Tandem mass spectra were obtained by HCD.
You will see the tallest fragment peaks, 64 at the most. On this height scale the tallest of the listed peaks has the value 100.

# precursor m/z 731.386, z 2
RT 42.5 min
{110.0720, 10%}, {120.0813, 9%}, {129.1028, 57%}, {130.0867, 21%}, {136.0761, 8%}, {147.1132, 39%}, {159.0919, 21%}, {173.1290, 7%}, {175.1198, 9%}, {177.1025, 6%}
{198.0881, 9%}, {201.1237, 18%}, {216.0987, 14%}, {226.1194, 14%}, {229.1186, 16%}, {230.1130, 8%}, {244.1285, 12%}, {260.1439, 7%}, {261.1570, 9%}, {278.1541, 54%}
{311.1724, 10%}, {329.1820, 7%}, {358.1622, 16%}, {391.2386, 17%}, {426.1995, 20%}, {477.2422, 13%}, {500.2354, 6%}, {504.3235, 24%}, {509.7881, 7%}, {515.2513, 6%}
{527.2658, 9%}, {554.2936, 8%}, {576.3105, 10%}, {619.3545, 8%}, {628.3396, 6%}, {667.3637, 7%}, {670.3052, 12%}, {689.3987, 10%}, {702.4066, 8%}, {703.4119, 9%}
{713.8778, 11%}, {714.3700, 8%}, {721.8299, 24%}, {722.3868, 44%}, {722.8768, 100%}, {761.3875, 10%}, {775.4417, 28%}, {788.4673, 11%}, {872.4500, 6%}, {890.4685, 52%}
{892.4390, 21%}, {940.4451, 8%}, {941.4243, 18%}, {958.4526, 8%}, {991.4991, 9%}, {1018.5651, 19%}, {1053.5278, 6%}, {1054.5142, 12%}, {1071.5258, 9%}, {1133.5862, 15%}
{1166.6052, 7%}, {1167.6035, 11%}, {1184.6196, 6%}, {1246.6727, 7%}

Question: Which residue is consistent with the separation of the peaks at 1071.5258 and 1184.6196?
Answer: Here the gap is 113.0938, a match for leucine or isoleucine (L/I) with its residue mass of 113.0841.

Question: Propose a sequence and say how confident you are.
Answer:
1) QSLDKN(deam)GVDLLMK	99%

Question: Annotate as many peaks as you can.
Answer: 722.8768 (precursor-NH3++); 129.1028 (y1-H2O); 278.1541 (y2); 890.4685 (y8); 722.3868 (precursor-H2O++); 147.1132 (y1); 775.4417 (y7); 504.3235 (y4); 130.0867 (y1-NH3); 426.1995 (b4-H2O); 1018.5651 (y9); 201.1237 (SL internal); 941.4243 (b9-NH3); 391.2386 (y3); 229.1186 (LD internal); 1133.5862 (y10); 216.0987 (b2); 1054.5142 (b10-NH3); 244.1285 (DK internal); 670.3052 (b6-NH3); 1167.6035 (b11-NH3); 311.1724 (b3-H2O); 1071.5258 (b10); 198.0881 (b2-H2O); 527.2658 (b10-H2O++); 940.4451 (b9-H2O); 554.2936 (b5-H2O); 619.3545 (y5); 958.4526 (b9); 329.1820 (b3); 173.1290 (SL-CO internal); 1166.6052 (b11-H2O); 260.1439 (y2-H2O); 509.7881 (y9++); 667.3637 (y12++); 1246.6727 (y11); 872.4500 (y8-H2O); 1184.6196 (b11); 1053.5278 (b10-H2O)

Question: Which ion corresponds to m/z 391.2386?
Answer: The identity of the m/z 391.2386 peak is y3: the last 3 residues (LMK), charge 1+.